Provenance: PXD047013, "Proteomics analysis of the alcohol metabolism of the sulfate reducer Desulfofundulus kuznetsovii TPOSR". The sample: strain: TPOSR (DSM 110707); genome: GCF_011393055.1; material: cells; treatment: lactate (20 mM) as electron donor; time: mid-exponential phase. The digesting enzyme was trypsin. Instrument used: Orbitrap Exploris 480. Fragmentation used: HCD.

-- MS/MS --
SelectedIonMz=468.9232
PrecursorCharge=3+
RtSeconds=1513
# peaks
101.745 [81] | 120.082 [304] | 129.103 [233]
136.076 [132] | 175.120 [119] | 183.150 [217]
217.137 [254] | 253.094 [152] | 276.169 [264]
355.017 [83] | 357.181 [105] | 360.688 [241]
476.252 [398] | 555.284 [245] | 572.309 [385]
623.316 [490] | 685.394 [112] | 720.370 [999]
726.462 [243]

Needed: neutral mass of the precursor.
Neutral mass: 1403.748 Da; formula: (m/z − 1.00728) × 3.

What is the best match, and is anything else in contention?
  SKLDQIPFAETR [confident]

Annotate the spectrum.
120.082  imm. F
175.120  y1
276.169  y2
357.181  int LDQ
360.688  y6^2
476.252  y4
555.284  b5-NH3
572.309  b5
623.316  y5
685.394  b6
720.370  y6

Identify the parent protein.
Soluble lytic murein transglycosylase (SAMN02745219_01423, A0A1M6FAM6, Desulfofundulus thermosubterraneus), residues 159 to 170.